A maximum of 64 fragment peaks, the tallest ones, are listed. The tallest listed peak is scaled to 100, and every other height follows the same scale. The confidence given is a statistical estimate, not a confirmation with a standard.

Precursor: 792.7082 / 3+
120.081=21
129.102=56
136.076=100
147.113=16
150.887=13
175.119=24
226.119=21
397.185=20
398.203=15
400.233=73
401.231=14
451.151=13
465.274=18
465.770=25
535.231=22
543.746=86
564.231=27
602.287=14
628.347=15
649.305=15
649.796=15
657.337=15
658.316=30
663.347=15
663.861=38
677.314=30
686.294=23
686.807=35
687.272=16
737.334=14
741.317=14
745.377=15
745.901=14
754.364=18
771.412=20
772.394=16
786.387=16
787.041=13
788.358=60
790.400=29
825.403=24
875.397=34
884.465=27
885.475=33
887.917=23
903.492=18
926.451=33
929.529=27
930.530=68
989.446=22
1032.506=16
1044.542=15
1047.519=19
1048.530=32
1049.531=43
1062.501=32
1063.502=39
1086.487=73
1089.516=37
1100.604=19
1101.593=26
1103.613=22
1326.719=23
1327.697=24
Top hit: STDM[+15.9949]IILLTDGNPNSGESDPQR [99%]
PTMs: oxidation on M4 | Chemical formula: C96H158N28O40S | Calculated mass: 2375.0911 Da | Mass error: +4.9 ppm | Bonds covered: 12 of 21 | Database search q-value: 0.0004 | Stretches of unproven order: S1-M4, T9-N12, G16-E17, S18-D19, P20-Q21
Assigned peaks:
- y10^2, 543.746
- y10, 1086.487
- y3, 400.233
- y7, 788.358
- y8, 875.397
- b8-H2O, 885.475
- b6, 677.314
- b7, 790.400
- b5, 564.231
- y1, 175.119
- y9, 989.446
- y10-NH3^2, 535.231
- b8, 903.492
- b7-H2O, 772.394
- y5, 602.287
- b4, 451.151
- p-NH3^3, 787.041
Probable second peptide in the scan: KMPSNVINYPQGNPAELSVSVK (3+, m/z 791.41): y1 147.113, b6 657.337, b8 884.465, y9 929.529, y11 1100.604

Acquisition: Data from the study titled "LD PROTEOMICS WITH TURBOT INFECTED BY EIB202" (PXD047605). The specimen is from Scophthalmus maximus. Sample details: material: liver lipid droplets; time: 48 hours post-injection; treatment: PBS injection (control). Proteolysis: trypsin. Instrument: Q Exactive HF (fragmentation by HCD).